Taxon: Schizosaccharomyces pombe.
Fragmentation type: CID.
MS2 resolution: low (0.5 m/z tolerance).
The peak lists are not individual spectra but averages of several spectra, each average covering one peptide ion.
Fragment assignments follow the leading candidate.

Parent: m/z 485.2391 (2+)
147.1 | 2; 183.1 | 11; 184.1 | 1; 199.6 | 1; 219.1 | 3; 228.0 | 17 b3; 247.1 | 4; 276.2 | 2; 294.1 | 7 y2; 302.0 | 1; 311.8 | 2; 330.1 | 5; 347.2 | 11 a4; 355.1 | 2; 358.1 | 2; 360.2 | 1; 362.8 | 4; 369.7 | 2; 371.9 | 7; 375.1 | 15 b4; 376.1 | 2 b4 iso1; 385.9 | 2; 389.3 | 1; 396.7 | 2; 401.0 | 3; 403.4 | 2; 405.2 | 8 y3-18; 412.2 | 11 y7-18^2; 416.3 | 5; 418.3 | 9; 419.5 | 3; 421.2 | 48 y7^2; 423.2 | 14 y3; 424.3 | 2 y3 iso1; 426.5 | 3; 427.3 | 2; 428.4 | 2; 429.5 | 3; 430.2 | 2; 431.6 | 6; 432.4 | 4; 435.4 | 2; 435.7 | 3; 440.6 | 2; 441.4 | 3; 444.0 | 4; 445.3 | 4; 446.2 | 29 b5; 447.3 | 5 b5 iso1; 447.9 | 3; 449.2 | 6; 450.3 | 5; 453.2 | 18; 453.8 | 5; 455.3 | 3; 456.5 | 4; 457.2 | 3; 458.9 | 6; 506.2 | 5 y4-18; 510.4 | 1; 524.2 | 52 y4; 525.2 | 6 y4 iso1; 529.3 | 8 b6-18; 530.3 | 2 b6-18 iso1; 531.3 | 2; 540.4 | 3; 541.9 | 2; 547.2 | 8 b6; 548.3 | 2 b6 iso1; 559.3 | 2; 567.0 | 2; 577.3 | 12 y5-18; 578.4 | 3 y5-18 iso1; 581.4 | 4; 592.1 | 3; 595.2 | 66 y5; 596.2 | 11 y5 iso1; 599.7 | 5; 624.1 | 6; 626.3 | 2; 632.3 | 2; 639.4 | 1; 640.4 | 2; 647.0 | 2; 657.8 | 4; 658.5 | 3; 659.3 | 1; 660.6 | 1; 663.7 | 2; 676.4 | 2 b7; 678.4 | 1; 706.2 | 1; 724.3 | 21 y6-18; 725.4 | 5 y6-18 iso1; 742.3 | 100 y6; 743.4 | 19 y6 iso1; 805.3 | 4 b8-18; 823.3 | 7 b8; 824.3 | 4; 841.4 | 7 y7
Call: GAVFATEM[+15.9949]K, probability 0.99
Monoisotopic mass: 968.4637 Da | Share of listed intensity explained: 69% | Cleavages seen: 7 of 8 | From protein: Eukaryotic translation initiation factor 3 subunit D (moe1, O94236) | Protein positions: 444-452